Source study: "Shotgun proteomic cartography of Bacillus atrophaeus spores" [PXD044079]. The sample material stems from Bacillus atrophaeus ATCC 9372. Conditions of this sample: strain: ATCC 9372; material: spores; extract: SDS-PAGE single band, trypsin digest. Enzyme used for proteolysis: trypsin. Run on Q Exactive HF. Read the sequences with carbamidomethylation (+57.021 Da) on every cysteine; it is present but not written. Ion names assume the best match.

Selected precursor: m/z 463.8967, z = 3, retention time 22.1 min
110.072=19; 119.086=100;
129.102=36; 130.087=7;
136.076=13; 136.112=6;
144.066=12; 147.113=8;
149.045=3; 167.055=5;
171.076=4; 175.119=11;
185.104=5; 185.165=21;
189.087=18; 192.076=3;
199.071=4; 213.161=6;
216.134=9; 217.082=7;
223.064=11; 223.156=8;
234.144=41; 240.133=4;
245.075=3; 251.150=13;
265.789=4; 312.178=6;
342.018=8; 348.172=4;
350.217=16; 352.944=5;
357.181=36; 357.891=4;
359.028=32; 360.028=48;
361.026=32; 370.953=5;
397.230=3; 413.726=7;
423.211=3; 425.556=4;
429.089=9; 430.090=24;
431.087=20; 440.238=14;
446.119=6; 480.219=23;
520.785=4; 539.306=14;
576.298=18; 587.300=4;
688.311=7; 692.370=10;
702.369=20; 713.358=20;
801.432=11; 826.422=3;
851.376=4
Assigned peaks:
mz,ion
175.119,y1 +R
312.178,y2 +H
440.238,y3 +Q
539.306,y4 +V
702.369,y5 +Y
801.432,y6 +V
587.300,y9++ +DEK
425.556,y10+++ +T
217.082,b2 +DT
688.311,b6
851.376,b7 +Y
423.211,y3-NH3
520.785,y8-H2O++
199.071,b2-H2O
189.087,a2
110.072,immonium H
136.076,immonium Y
Likeliest peptide: DTDEKVYVQHR (0.99)
Chemical formula: C59H92N18O21 | Explained intensity: 20% | Bond coverage: 8 of 10 | Species: Bacillus atrophaeus | Neutral mass: 1388.668 Da